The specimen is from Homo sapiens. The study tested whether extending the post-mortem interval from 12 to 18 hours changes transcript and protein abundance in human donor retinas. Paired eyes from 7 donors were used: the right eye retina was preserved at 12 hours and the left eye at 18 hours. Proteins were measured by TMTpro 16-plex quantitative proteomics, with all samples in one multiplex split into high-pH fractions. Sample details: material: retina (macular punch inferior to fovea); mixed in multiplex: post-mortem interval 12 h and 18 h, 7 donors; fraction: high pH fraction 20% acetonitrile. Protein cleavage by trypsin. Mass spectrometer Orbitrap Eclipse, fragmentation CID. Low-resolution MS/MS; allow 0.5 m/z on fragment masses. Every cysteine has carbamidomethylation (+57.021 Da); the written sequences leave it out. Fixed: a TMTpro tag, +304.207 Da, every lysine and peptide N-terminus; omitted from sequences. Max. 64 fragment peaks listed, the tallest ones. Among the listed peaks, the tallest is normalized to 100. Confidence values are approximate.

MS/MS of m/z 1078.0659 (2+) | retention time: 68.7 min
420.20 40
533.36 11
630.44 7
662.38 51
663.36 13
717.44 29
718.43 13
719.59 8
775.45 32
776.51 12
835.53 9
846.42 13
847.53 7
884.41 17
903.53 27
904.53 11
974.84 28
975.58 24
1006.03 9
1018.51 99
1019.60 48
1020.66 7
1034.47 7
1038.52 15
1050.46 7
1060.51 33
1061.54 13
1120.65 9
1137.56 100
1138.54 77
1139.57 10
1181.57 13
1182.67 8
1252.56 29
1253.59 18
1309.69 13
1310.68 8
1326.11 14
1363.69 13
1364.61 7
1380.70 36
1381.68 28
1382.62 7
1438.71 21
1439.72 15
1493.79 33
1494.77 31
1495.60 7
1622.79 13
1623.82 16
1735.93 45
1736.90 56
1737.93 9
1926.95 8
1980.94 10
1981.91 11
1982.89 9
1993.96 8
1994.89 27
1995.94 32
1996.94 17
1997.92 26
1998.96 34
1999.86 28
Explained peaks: y6 = 630.44 | y7 = 717.44 | y8 = 846.42 | y10 = 1137.56 | y11 = 1252.56 | y12 = 1380.70 | y13 = 1493.79 | y14 = 1622.79 | y15 = 1735.93 | b1 = 420.20 | b2 = 533.36 | b3 = 662.38 | b4 = 775.45 | b5 = 903.53 | b6 = 1018.51 | b7 = 1181.57 | b8 = 1309.69 | b9 = 1438.71 | b15 = 1980.94 | y10-NH3 = 1120.65 | y12-NH3 = 1363.69 | b13-H2O = 1736.90 | b3 iso1 = 663.36 | y7 iso1 = 718.43 | b4 iso1 = 776.51 | y8 iso1 = 847.53 | b5 iso1 = 904.53 | b6 iso1 = 1019.60 | y10 iso1 = 1138.54 | b7 iso1 = 1182.67 | y11 iso1 = 1253.59 | b8 iso1 = 1310.68 | y12-NH3 iso1 = 1364.61 | y12 iso1 = 1381.68 | b9 iso1 = 1439.72 | y13 iso1 = 1494.77 | y14 iso1 = 1623.82 | b13-H2O iso1 = 1737.93 | b15 iso1 = 1981.91
Match: DLEIQDYQESGATLIR
Conf.: 99%
Alternatives: n/a
Elemental formula: C87[13C]7H152N22[15N]2O33; Precursor mass error: +2.0 ppm; Share of listed intensity explained: 72%; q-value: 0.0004; Protein: Non-homologous end-joining factor 1 (NHEJ1, Q9H9Q4); Location: 161-176; Neutral mass: 2154.117 Da